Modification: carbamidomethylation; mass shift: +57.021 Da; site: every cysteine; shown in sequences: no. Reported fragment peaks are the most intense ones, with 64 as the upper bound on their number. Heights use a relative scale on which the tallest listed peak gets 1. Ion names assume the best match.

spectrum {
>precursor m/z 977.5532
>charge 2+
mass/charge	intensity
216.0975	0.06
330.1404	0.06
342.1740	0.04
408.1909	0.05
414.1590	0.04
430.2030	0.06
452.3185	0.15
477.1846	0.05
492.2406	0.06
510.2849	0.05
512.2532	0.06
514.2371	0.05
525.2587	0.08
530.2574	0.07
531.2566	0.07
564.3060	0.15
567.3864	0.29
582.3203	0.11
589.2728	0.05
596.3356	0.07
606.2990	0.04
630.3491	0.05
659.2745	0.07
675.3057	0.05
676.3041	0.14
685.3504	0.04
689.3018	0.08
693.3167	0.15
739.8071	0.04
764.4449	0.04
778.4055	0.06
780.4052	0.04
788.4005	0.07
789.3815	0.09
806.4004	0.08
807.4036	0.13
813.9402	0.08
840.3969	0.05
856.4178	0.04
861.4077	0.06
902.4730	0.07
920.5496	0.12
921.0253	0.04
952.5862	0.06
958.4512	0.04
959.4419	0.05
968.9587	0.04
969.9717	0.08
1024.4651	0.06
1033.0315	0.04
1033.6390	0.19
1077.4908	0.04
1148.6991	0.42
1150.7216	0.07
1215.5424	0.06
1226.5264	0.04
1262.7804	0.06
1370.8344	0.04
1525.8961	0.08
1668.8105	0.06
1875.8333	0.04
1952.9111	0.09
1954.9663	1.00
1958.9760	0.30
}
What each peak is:
- 567.39: y_5
- 952.59: y_9
- 1148.70: y_11 +PV
- 1525.90: y_14 +TYL
- 216.10: b_2 +SQ
- 330.14: b_3 +N
- 530.26: b_5 +VT
- 693.32: b_6 +Y
- 806.40: b_7 +L
- 1033.64: y_10-H2O
- 512.25: b_5-H2O
- 675.31: b_6-H2O
- 676.30: b_6-NH3
- 788.40: b_7-H2O
- 789.38: b_7-NH3
- 778.41: a_7
- 342.17: QNV internal
- 582.32: PVGQTV internal
Best hit: SQNVTYLPVGQTVPLKLP - 0.90
Mods: none
Error: -0.9 ppm
Intensity explained: 34%
Bonds covered: 8 of 17
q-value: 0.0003
Observed mass: 1953.092 Da

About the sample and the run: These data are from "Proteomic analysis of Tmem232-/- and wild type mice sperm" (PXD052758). Sample source (organism): Mus musculus. Experimental condition: material: sperm from caudal epididymis; time: 8 weeks old; multiplexed genotypes: Tmem232 knockout and wild type. Digestion protease: trypsin. These spectra were measured on timsTOF Pro. Fragment m/z values are singly charged equivalents where a charge could be assigned, and as recorded otherwise.